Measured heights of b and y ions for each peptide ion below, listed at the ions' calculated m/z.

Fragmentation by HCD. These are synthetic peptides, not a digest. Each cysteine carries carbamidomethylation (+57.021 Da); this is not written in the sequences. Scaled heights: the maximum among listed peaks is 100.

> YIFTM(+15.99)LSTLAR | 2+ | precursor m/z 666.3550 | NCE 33
175.119 28 y1
246.156 11 y2
277.155 71 b2
359.240 11 y3
404.223 8 y7 2+
424.223 7 b3
454.747 19 y8 2+
460.288 20 y4
525.271 6 b4
528.281 5 y9 2+
547.320 81 y5
660.404 85 y6
672.306 3 b5
807.439 48 y7
908.487 68 y8
1055.555 100 y9
1168.639 5 y10

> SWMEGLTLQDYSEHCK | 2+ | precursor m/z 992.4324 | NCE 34
147.113 6 y1
274.119 100 b2
307.143 22 y2
405.159 9 b3
444.202 35 y3
534.202 2 b4
573.245 6 y4
591.223 4 b5
660.277 19 y5
725.835 3 y12 2+
823.340 27 y6
938.367 26 y7
1066.426 22 y8
1179.510 25 y9
1280.558 43 y10
1393.642 9 y11
1450.663 25 y12
1579.706 12 y13
1710.746 11 y14

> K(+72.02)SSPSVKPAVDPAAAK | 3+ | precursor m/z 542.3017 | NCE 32
145.097 3 y3 2+
147.113 46 y1
218.150 25 y2
288.155 45 b2
289.187 16 y3
360.224 2 y4
375.187 24 b3
420.235 43 y9 2+
442.248 15 b8 2+
457.277 100 y5
472.240 55 b4
477.766 12 b9 2+
484.282 19 y10 2+
533.816 23 y11 2+
559.272 7 b5
572.304 21 y6
577.332 6 y12 2+
584.814 9 b11 2+
625.859 17 y13 2+
633.340 6 b12 2+
658.341 32 b6
668.859 5 b13 2+
669.375 46 y14 2+
671.372 19 y7
704.378 9 b14 2+
712.891 15 y15 2+
742.409 18 y8
786.436 6 b7
839.462 88 y9
954.525 3 b9
967.557 5 y10
1153.658 1 y12
1168.621 6 b11

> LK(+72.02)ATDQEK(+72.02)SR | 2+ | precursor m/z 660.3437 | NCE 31
175.119 29 y1
262.151 8 y2
301.163 1 b5 2+
314.207 47 b2
360.188 1 y5 2+
385.245 15 b3
417.701 1 y6 2+
462.267 7 y3
468.225 2 y7 2+
486.292 3 b4
503.744 1 y8 2+
591.310 7 y4
601.319 2 b5
603.802 7 y9 2+
719.368 15 y5
834.395 14 y6
858.420 1 b7
935.443 37 y7
1006.480 100 y8
1058.536 1 b8
1206.596 5 y9

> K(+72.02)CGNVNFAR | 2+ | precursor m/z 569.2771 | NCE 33
175.119 10 y1
246.156 6 y2
393.224 7 y3
418.175 10 b3
507.267 18 y4
606.336 11 y5
720.379 10 y6
777.400 100 y7
892.398 1 b7

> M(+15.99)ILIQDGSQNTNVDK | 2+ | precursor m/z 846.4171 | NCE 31
147.113 33 y1
261.127 99 b2
262.140 34 y2
361.208 9 y3
374.211 100 b3
475.251 19 y4
487.295 12 b4
539.244 2 y10 2+
576.299 15 y5
659.815 6 y12 2+
690.342 19 y6
818.400 12 y7
905.432 2 y8
962.454 28 y9
1002.492 1 b9
1077.481 38 y10
1205.539 44 y11
1318.623 32 y12
1431.707 4 y13
1545.721 1 b14

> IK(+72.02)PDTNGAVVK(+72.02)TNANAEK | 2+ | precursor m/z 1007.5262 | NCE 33
147.113 14 y1
276.155 9 y2
314.207 78 b2
347.193 20 y3
461.235 25 y4
532.273 20 y5
646.315 43 y6
747.363 62 y7
850.926 24 y16 2+
947.479 98 y8
1046.548 100 y9
1145.616 65 y10
1216.653 24 y11
1273.675 39 y12
1387.718 22 y13
1488.765 12 y14
1603.792 12 y15
1700.845 94 y16

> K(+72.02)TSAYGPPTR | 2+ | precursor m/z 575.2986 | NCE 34
175.119 10 y1
276.167 1 y2
302.171 18 b2
345.682 1 y6 2+
373.219 3 y3
389.203 11 b3
460.240 3 b4
470.272 17 y4
527.294 39 y5
623.304 1 b5
690.357 34 y6
761.394 20 y7
848.426 100 y8
949.474 41 y9

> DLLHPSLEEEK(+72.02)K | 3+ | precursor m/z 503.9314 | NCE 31
147.113 83 y1
229.118 53 b2
240.134 4 b4 2+
332.177 11 b6 2+
347.229 69 y2
367.682 2 y5 2+
388.719 1 b7 2+
424.224 3 y6 2+
453.240 1 b8 2+
476.271 28 y3
479.261 35 b4
516.266 12 y8 2+
576.314 10 b5
584.796 7 y9 2+
605.314 56 y4
641.338 33 y10 2+
663.346 95 b6
734.357 34 y5
776.430 24 b7
847.441 5 y6
905.473 8 b8
934.473 14 y7
1031.526 100 y8
1034.515 2 b9

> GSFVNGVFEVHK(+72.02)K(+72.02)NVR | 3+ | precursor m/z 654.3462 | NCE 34
145.061 5 b2
175.119 62 y1
274.187 6 y2
292.129 32 b3
388.230 17 y3
463.264 42 y6 2+
512.799 21 y7 2+
577.320 11 y8 2+
588.346 32 y4
650.854 73 y9 2+
700.388 15 y10 2+
728.899 45 y11 2+
785.920 61 y12 2+
788.462 57 y5
835.455 22 y13 2+
925.521 100 y6
1024.590 49 y7
1153.632 40 y8
1300.701 63 y9